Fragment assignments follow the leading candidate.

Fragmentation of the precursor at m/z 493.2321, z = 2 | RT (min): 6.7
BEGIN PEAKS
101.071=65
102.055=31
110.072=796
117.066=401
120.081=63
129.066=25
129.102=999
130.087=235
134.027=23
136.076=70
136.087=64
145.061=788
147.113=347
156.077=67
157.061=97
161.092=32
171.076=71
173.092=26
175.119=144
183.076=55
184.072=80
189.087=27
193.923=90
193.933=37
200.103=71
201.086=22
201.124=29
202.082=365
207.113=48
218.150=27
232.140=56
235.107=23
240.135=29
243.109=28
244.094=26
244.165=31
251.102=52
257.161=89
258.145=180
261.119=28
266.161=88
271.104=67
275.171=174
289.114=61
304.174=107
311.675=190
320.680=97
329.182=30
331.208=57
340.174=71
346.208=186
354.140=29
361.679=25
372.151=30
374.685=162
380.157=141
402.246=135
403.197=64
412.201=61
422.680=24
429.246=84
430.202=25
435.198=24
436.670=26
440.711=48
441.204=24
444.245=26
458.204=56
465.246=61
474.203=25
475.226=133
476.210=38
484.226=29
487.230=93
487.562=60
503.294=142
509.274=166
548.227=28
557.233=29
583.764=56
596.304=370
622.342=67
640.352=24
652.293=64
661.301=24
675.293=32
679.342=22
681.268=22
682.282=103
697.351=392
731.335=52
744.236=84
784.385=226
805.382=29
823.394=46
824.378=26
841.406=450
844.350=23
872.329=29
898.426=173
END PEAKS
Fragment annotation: 147.113: y1 +K; 275.171: y2 +Q; 346.208: y3 +A; 509.274: y4 +Y; 596.304: y5 +S; 697.351: y6 +T; 784.385: y7 +S; 841.406: y8 +G; 898.426: y9 +G; 145.061: b2 +SG; 202.082: b3 +G; 289.114: b4 +S; 129.102: y1-H2O; 130.087: y1-NH3; 257.161: y2-H2O; 258.145: y2-NH3; 329.182: y3-NH3; 679.342: y6-H2O; 340.174: y6-H2O 2+; 823.394: y8-H2O; 824.378: y8-NH3; 412.201: y8-H2O 2+; 440.711: y9-H2O 2+; 441.204: y9-NH3 2+; 184.072: b3-H2O; 271.104: b4-H2O; 372.151: b5-H2O; 117.066: a2; 261.119: a4; 484.226: precursor-H2O 2+; 161.092: internal-ST-CO; 171.076: internal-ST-H2O; 189.087: internal-ST; 200.103: internal-AQ; 207.113: internal-YA-CO; 235.107: internal-YA; 251.102: internal-SY; 101.071: Imm-Q; 136.076: Imm-Y
Assignment: SGGSTSYAQK
Match confidence: 99%
PTMs: none; Elemental formula: C40H64N12O17; Monoisotopic mass: 984.4512 Da; Matched intensity: 60%; Backbone bonds with an ion: 9 of 9; Residues the ladder does not order: none

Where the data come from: Source species: Homo sapiens. Recorded for this sample: material: blood plasma; clinical group: obesity; extract: undepleted plasma digest. The data were collected using HCD fragmentation.